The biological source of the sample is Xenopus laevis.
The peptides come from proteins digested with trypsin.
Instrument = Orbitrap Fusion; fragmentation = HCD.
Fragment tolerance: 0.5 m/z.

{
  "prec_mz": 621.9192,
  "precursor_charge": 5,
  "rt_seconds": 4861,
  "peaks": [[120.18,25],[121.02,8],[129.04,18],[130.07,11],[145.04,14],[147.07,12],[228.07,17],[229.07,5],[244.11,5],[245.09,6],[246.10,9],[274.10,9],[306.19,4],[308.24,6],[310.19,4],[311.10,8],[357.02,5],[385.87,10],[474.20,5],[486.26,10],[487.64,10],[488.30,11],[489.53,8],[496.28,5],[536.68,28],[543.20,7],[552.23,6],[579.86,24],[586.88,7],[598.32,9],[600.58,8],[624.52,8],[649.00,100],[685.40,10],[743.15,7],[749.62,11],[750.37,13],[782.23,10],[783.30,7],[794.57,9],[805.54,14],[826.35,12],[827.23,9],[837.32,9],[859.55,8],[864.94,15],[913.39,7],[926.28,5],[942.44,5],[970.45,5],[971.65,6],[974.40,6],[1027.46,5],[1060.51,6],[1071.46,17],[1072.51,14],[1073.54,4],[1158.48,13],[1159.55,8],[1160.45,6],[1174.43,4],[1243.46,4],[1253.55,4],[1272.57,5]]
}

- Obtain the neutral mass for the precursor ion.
  First m/z − 1.00728, then × 5: 3104.560 Da.

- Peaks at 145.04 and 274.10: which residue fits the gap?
  They sit 129.06 apart, and that matches glutamate (E) (residue mass 129.04).

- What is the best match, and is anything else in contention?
  1) SGEGMGIRLDSASAFQGAVISPHYDSLLVK (99%)

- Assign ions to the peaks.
  120.18,imm F
129.04,y1-H2O
145.04,b2
147.07,y1
228.07,y2-H2O
246.10,y2
274.10,b3
487.64,y8++
552.23,b11++
579.86,y10++
837.32,y7
1071.46,y9
1072.51,y9 13C
1158.48,y10
1174.43,b12
1243.46,b13-H2O
1253.55,y11-H2O